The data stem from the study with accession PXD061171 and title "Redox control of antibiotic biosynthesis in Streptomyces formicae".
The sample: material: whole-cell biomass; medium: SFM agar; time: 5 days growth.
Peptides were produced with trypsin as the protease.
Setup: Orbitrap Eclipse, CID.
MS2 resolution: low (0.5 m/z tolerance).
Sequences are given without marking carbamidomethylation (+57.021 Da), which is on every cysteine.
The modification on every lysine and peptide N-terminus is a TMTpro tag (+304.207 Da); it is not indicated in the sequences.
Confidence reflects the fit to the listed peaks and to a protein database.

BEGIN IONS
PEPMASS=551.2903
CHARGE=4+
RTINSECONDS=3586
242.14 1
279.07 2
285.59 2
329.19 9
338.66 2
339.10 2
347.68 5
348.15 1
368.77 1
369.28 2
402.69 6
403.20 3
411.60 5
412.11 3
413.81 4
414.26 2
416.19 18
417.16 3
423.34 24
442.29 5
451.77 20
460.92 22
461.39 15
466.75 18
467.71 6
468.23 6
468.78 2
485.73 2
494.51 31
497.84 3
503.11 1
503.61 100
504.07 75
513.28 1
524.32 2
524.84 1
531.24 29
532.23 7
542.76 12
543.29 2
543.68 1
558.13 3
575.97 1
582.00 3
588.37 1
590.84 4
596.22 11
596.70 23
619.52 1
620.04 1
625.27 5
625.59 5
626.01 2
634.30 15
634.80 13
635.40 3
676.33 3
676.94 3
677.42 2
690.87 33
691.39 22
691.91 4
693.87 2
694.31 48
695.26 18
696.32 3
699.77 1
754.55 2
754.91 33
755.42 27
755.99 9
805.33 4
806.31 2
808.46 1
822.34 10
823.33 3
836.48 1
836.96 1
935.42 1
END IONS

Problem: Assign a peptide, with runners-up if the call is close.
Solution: HQGGLHLGYIQYDSPGR
Match probability: 0.99

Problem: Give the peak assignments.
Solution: y3 (329.19), y6 2+ (347.68), y4 (416.19), y4 iso1 (417.16), b9 3+ (423.34), b1 (442.29), b10 3+ (460.92), b11 3+ (503.61), y5 (531.24), y5 iso1 (532.23), b13 3+ (596.70), b9 2+ (634.30), y6-H2O (676.33), b10 2+ (690.87), y6 (694.31), y6 iso1 (695.26), b11 2+ (754.91), y7-NH3 (805.33), y7-NH3 iso1 (806.31), y7 (822.34), y7 iso1 (823.33)

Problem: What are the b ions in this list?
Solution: b1, b9, b10, b11 and b13.

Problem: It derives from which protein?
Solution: Competence-like protein (KY5_2290, A0A291Q6Y2), residues 33 to 49.

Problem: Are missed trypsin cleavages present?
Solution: No.

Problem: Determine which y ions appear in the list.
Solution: y3, y4, y5, y6 and y7.